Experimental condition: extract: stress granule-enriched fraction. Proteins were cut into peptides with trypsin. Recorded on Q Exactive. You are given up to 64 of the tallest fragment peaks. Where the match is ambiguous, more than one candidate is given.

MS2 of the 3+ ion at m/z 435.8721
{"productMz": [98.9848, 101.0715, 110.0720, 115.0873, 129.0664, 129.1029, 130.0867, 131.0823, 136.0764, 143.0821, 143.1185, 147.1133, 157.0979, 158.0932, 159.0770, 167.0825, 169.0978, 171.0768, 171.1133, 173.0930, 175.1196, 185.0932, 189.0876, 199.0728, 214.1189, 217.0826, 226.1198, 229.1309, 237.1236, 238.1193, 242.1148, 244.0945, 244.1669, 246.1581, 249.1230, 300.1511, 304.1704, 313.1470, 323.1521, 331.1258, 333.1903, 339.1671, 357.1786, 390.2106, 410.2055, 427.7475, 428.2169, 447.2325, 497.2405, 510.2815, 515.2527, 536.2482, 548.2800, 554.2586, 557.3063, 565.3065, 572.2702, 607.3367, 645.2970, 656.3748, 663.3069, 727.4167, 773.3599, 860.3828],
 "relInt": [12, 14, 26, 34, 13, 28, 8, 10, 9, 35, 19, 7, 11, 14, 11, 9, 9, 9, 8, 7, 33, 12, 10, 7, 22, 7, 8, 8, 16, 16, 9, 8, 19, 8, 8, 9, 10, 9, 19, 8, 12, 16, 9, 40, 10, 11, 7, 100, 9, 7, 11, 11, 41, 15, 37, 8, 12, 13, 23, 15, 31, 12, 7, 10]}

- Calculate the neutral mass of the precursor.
  1304.594 Da, calculated as (m/z − 1.00728) × 3.

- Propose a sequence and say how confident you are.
  - PSATASGADTGGSAR | confident

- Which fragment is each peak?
  101.0715: internal-GA-CO; 129.0664: internal-GA; 131.0823: internal-SA-CO; 157.0979: a2; 158.0932: y1-NH3; 159.0770: internal-SA; 167.0825: b2-H2O; 173.0930: internal-AT; 175.1196: y1; 185.0932: b2; 189.0876: internal-DT-CO; 199.0728: internal-DT-H2O; 217.0826: internal-DT; 229.1309: y2-NH3; 238.1193: b3-H2O; 244.0945: internal-GAD; 246.1581: y2; 323.1521: y7-H2O++; 331.1258: internal-SGAD; 333.1903: y3; 339.1671: b4-H2O; 357.1786: b4; 390.2106: y4; 410.2055: b5-H2O; 428.2169: b5; 447.2325: y5; 497.2405: b6-H2O; 515.2527: b6; 548.2800: y6; 554.2586: b7-H2O; 572.2702: b7; 645.2970: y7-H2O; 663.3069: y7; 773.3599: y9-H2O; 860.3828: y10-H2O

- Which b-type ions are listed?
  b2, b4, b5, b6 and b7.

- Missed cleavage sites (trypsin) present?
  None present.

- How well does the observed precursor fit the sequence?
  The error is -0.9 ppm, given a calculated m/z of 435.8725.

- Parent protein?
  J domain-containing protein (FUG_LOCUS55185, A0A2H3G7M6, Gibberella zeae), residues 2 to 16.